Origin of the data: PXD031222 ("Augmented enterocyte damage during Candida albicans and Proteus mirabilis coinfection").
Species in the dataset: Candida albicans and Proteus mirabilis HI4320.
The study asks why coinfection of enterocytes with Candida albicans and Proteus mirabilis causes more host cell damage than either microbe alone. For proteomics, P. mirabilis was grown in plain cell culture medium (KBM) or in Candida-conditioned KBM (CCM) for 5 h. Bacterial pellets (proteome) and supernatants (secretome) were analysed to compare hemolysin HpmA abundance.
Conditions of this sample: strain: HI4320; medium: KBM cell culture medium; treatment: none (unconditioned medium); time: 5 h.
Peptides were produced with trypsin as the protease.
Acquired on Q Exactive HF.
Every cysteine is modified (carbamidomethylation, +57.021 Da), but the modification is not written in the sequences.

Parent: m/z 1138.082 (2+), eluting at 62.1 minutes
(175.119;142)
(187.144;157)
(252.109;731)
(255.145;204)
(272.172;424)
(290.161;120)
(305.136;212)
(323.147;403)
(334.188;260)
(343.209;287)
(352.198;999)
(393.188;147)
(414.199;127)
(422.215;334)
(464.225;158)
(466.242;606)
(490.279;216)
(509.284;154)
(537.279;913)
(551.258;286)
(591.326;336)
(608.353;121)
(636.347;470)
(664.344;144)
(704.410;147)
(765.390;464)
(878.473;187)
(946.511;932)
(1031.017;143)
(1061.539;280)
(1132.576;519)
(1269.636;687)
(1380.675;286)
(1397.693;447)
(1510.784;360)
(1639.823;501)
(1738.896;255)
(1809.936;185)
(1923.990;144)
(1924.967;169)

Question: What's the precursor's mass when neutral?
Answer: With 1.00728 as the proton mass, (m/z − 1.00728) × 2 = 2274.149 Da.

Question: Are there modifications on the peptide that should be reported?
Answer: No, none.

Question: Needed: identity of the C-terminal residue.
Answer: The residue is arginine (R).

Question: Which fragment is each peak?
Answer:
y1 +R: 175.119
y2 +P: 272.172
y3 +A: 343.209
y4 +F: 490.279
y5 +T: 591.326
y6 +L: 704.410
y8 +NQ: 946.511
y9 +D: 1061.539
y10 +A: 1132.576
y11 +H: 1269.636
y12 +Q: 1397.693
y13 +I: 1510.784
y14 +E: 1639.823
y15 +V: 1738.896
y16 +A: 1809.936
y18(2+) +HN: 1031.017
b3 +TIH: 352.198
b4 +N: 466.242
b5 +A: 537.279
b6 +V: 636.347
b7 +E: 765.390
b8 +I: 878.473
y2-NH3: 255.145
y12-NH3: 1380.675
b3-H2O: 334.188
a2: 187.144
a5: 509.284
a6: 608.353
internal HN: 252.109
internal HNA: 323.147
internal NAVE: 414.199
internal HNAV: 422.215

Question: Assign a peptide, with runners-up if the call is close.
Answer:
  TIHNAVEIQHADNQLTFAPR | 0.99